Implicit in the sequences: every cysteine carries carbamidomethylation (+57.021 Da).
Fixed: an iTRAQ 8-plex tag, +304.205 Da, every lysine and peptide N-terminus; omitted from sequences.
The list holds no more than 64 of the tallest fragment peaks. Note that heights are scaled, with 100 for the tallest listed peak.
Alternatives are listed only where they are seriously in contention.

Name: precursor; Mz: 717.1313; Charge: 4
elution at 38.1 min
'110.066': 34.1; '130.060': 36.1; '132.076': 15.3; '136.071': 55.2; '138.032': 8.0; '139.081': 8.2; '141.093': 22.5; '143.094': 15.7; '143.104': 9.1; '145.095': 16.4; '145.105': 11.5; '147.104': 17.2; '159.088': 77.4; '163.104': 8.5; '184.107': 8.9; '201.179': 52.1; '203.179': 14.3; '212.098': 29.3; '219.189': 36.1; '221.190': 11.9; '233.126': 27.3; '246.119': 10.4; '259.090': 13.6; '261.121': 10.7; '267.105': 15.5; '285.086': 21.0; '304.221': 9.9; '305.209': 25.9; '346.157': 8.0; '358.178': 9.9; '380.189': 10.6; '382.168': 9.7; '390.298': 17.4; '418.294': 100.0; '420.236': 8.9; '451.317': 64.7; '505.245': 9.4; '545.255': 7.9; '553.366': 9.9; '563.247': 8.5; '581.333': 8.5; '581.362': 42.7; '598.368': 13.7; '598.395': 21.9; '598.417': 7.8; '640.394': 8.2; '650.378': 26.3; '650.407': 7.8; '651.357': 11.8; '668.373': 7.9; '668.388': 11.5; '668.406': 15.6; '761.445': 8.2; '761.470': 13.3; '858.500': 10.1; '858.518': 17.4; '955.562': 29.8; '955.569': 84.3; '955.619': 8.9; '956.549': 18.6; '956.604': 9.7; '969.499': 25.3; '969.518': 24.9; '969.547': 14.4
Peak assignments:
y1 451.317
y2 598.395
y3 761.445
y4 858.500
y5 955.562
b1 418.294
b2 581.362
b3 668.388
b5 969.499
b3-H2O 650.378
a1 390.298
a2 553.366
a3 640.394
int(PPY) 358.178
int(IHE) 380.189
int(PPYF) 505.245
int(PNSTY) 563.247
whole tag 305.209
Possible identities:
1. LYSWDPNSTYIHEPPYFK - very high, 99%
Molecular formula: C123[13C]14H193N29[15N]2O36
Precursor error: +11.4 ppm
Backbone bonds with an ion: 9 of 17
Measured neutral mass: 2864.496 Da

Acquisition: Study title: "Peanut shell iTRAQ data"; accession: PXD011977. Material from Arachis hypogaea was analysed. Recorded for this sample: run type: fraction series; material: shell; extract: high-pH reversed-phase peptide fraction; itraq channels: mixed treatment conditions. Protease used: trypsin. Instrument | TripleTOF 5600.